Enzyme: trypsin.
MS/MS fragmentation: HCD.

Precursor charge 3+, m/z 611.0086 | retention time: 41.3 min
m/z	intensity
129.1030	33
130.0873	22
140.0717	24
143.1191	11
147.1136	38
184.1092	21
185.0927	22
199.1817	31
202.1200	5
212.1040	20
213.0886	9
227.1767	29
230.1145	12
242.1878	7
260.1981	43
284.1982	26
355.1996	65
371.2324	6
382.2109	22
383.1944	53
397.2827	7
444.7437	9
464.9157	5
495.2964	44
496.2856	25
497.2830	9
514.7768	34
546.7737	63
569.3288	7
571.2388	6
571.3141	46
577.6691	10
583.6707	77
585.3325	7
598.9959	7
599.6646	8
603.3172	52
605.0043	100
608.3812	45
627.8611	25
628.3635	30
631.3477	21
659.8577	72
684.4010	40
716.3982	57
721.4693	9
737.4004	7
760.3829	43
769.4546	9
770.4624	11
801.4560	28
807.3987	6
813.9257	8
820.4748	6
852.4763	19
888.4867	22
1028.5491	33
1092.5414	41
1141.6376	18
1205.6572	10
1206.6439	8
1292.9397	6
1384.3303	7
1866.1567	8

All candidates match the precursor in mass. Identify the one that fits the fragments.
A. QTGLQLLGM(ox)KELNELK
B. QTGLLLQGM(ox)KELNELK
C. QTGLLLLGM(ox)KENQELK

C

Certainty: 99%
Annotated peaks: y_1-H2O (129.1030); y_1-NH3 (130.0873); y_1 (147.1136); int(LL-CO) (199.1817); a_2 (202.1200); b_2-H2O (212.1040); b_2-NH3 (213.0886); int(LL) (227.1767); b_2 (230.1145); y_2-H2O (242.1878); y_2 (260.1981); int(GLL) (284.1982); y_3-H2O (371.2324); b_4-H2O (382.2109); b_4-NH3 (383.1944); int(GLLL) (397.2827); y_7++ (444.7437); b_5-H2O (495.2964); y_9-CH4SO++ (514.7768); y_9++ (546.7737); y_10-CH4SO++ (571.3141); y_10++ (603.3172); prec-H2O+++ (605.0043); b_6-H2O (608.3812); y_11-CH4SO++ (627.8611); y_11-CH4SO++ M+1 (628.3635); y_5 (631.3477); y_11++ (659.8577); y_12-CH4SO++ (684.4010); y_12++ (716.3982); b_7-H2O (721.4693); y_6 (760.3829); y_14-CH4SO++ (769.4546); y_14++ (801.4560); y_7 (888.4867); y_9-CH4SO (1028.5491); y_9 (1092.5414)